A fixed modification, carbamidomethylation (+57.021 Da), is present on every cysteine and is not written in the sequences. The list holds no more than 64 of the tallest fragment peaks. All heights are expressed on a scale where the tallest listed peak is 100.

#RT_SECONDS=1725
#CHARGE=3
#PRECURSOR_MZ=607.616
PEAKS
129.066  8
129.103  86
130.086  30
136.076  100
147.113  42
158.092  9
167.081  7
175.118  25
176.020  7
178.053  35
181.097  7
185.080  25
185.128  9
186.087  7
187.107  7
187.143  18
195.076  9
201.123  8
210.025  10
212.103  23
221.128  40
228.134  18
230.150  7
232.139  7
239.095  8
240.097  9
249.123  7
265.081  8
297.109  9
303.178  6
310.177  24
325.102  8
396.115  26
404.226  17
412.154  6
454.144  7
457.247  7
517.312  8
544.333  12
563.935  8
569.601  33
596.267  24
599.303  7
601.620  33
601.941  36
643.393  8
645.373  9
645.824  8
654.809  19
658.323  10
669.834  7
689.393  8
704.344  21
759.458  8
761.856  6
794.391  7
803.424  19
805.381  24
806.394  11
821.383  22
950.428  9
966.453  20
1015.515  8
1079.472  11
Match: NPSDVTKEEYNSFYK [firm]
Modifications: none; Theoretical neutral mass: 1819.8265 Da; Taxon: Dictyostelium discoideum
Ions assigned: 129.103 y_1-H2O; 130.086 y_1-NH3; 136.076 immonium Y; 147.113 y_1; 195.076 b_2-NH3; 201.123 int VT; 212.103 b_2; 230.150 int TK; 310.177 y_2; 457.247 y_3; 569.601 y_14^3; 596.267 b_6-H2O; 601.620 precursor-H2O^3; 601.941 precursor-NH3^3; 654.809 y_10^2; 658.323 y_5; 704.344 y_11^2; 761.856 y_12^2; 805.381 y_13^2; 821.383 y_6; 950.428 y_7; 1079.472 y_8

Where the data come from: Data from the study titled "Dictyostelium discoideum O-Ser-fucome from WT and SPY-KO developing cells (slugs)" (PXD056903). The sample under study is from Dictyostelium discoideum. Sample details: strain: AX3; genotype: wild type; treatment: immunoprecipitation with anti-O-Ser-fucose antibody; extract: anti-FOS immunoprecipitate. The proteins had been digested by trypsin. Peptides were fragmented with HCD and the spectra were recorded on Q Exactive Plus.